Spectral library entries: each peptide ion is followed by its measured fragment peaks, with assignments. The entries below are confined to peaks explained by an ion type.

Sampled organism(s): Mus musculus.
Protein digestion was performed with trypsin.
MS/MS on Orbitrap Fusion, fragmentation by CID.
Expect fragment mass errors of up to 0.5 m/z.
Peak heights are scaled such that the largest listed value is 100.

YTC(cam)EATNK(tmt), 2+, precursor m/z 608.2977
```
[265.23 2] b2;
[376.42 22] y1;
[377.32 4] y1 iso1;
[407.22 7] b3-H2O;
[425.29 5] b3;
[476.42 53] y6(2+);
[490.46 34] y2;
[491.49 8] y2 iso1;
[526.82 10] y7(2+);
[536.24 3] b4-H2O;
[554.49 22] b4;
[599.61 100] prec-H2O(2+);
[625.26 14] b5;
[626.27 4] b5 iso1;
[644.45 2] y4-H2O;
[645.46 3] y4-NH3;
[662.44 31] y4;
[663.55 6] y4 iso1;
[708.28 10] b6-H2O;
[709.38 3] b6-H2O iso1;
[726.22 8] b6;
[727.26 2] b6 iso1;
[791.46 12] y5;
[792.45 4] y5 iso1;
[822.28 2] b7-H2O;
[823.35 4] b7-NH3;
[840.31 5] b7;
[841.33 2] b7 iso1
```
P(correct): 0.99

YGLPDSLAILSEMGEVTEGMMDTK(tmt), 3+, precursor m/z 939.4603
```
[376.52 79] y1;
[477.28 31] y2;
[574.37 24] y3-H2O;
[592.46 68] y3;
[621.07 33] y9(2+);
[723.38 66] y4;
[724.35 23] y4 iso1;
[746.23 22] b7;
[779.57 16] y12(2+);
[888.93 32] b17(2+);
[902.51 18] a9;
[930.61 38] b9;
[982.35 45] b19(2+);
[1043.45 46] b10;
[1047.77 92] b20(2+);
[1112.65 28] b11-H2O;
[1221.42 100] b23(2+)
```
P(correct): 0.99

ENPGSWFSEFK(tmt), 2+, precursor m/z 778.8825
```
[376.48 12] y1;
[377.43 2] y1 iso1;
[523.50 11] y2;
[524.45 2] y2 iso1;
[635.32 7] y3-NH3;
[636.36 4] y3-NH3 iso1;
[652.45 5] y3;
[657.54 100] y9(2+);
[671.29 3] b6;
[672.30 1] b6 iso1;
[739.45 13] y4;
[740.47 4] y4 iso1;
[801.32 4] b7-NH3;
[818.32 3] b7;
[886.50 16] y5;
[887.67 6] y5 iso1;
[1034.34 2] b9
```
P(correct): 0.99